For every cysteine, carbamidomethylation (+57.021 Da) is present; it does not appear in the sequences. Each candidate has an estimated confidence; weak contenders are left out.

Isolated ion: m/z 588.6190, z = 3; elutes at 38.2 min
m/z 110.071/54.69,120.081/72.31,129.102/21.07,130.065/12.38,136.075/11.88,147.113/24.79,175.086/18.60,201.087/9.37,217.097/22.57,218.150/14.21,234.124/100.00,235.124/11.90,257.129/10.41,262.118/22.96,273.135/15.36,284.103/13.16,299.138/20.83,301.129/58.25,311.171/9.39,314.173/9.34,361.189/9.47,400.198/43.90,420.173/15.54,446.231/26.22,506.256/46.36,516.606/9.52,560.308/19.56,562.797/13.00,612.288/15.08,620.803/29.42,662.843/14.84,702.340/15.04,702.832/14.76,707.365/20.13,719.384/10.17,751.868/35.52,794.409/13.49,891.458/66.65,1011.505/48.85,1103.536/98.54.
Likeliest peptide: NFVYHPDPSFNDLAK
Probability: 99%
Other possibilities: none
Mods: none | Mass error: +2.1 ppm | Matched intensity: 72% | Bonds covered: 10 of 14 | Observed mass: 1762.835 Da
Peak identities:
mz,ion
147.113,y1+ +K
218.150,y2+ +A
560.308,y5+ +NDL
707.365,y6+ +F
794.409,y7+ +S
891.458,y8+ +P
446.231,y8++
1103.536,y10+ +PD
620.803,y11++ +H
702.340,y12++ +Y
751.868,y13++ +V
262.118,b2+ +NF
361.189,b3+ +V
129.102,y1-H2O+
612.288,y11-NH3++
234.124,a2+
273.135,internal-YH-CO
301.129,internal-YH
400.198,internal-VYH
110.071,immonium H
120.081,immonium F
136.075,immonium Y

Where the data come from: Species sampled: Scophthalmus maximus. Experimental condition: material: liver lipid droplets; time: 48 hours post-injection; treatment: PBS injection (control). Digestion was done with trypsin. Spectra were acquired by HCD fragmentation; the instrument was Q Exactive HF.